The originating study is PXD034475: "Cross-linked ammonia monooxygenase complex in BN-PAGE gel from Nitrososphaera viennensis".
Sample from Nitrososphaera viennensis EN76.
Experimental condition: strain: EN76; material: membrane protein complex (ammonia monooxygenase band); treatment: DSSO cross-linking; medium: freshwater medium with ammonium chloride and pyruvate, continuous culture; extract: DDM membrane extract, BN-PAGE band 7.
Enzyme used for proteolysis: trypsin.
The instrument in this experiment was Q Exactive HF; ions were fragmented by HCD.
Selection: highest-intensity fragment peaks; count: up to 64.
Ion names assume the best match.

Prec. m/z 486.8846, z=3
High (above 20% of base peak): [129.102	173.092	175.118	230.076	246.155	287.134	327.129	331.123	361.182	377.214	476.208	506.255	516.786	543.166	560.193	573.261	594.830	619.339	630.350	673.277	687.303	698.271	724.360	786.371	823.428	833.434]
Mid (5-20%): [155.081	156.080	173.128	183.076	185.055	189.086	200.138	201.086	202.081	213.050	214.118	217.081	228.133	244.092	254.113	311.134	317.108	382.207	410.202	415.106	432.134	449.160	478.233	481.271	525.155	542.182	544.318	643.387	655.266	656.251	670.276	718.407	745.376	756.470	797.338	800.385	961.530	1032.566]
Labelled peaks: y1 +R = 175.118, y2 +A = 246.155, y3 +D = 361.182, y4 +D = 476.208, y5 +P = 573.261, y5++ = 287.134, y6 +N = 687.303, y7 +V = 786.371, b2 +DN = 230.076, b3 +S = 317.108, b4 +D = 432.134, b5 +Q = 560.193, b6 +I = 673.277, y6-NH3 = 670.276, b2-NH3 = 213.050, b4-NH3 = 415.106, b5-H2O = 542.182, b5-NH3 = 543.166, b6-H2O = 655.266, b6-NH3 = 656.251, a2 = 202.081, internal VN = 214.118, internal DQ = 244.092, internal NPD = 327.129, internal SDQ = 331.123
Leading candidate: DNSDQIVNPDDAR
Est. probability: 99%
Next best: none
Calculated mass: 1457.6383 Da
Taxon: Nitrososphaera viennensis
Precursor neutral mass: 1457.632 Da
Residues the ladder does not order: D1-N2
Likely interfering peptide: EAAGVAKDVLETTR, charge 3, m/z 487.26; its peaks: b2 = 201.086, y3 = 377.214, y4 = 506.255, y5 = 619.339, y6 = 718.407, y7 = 833.434, y8 = 961.530, y9 = 1032.566